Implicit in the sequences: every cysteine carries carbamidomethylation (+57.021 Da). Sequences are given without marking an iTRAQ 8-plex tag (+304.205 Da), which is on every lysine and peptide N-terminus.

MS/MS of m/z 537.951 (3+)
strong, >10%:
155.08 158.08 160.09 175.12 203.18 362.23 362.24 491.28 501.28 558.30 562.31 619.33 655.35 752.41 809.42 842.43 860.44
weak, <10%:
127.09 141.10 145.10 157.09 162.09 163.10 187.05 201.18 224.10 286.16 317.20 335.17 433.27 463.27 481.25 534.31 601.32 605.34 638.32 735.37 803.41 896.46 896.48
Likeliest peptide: GEAGPSGPPGPTGAR
Conf.: 99%
Other possibilities: none
Modifications: only the fixed ones; Chemical formula: C61[13C]7H110N21[15N]O23; Theoretical neutral mass: 1610.8319 Da; Share of listed intensity explained: 63%; Bonds covered: 10 of 14; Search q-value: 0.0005; From protein: Collagen alpha-1(I) chain (Col1a1, P11087); Residues: 771-785; Neutral mass: 1610.831 Da; Order not shown by the fragments: G1-E2, P11-A14
Fragment annotation: y1+ (175.12) | b2+ (491.28) | y5+ (501.28) | a3+ (534.31) | y6+ (558.30) | b3+ (562.31) | b4-H2O+ (601.32) | b4+ (619.33) | y7-NH3+ (638.32) | y7+ (655.35) | y8-NH3+ (735.37) | y8+ (752.41) | b6+ (803.41) | y9+ (809.42) | b7-H2O+ (842.43) | b7+ (860.44) | y10+ (896.46)

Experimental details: The sample was obtained from Mus musculus. Sample conditions: material: cultured fibroblast cells; time: 24 h treatment; medium: DMEM with 10% fetal bovine serum; mixed in run: normal NIH-3T3 and Ras-transformed NIH-3T3 cells treated with vehicle (DMSO), geldanamycin, PU-H71 or pochoxime A. Protease used: trypsin. Acquisition instrument: TripleTOF 5600.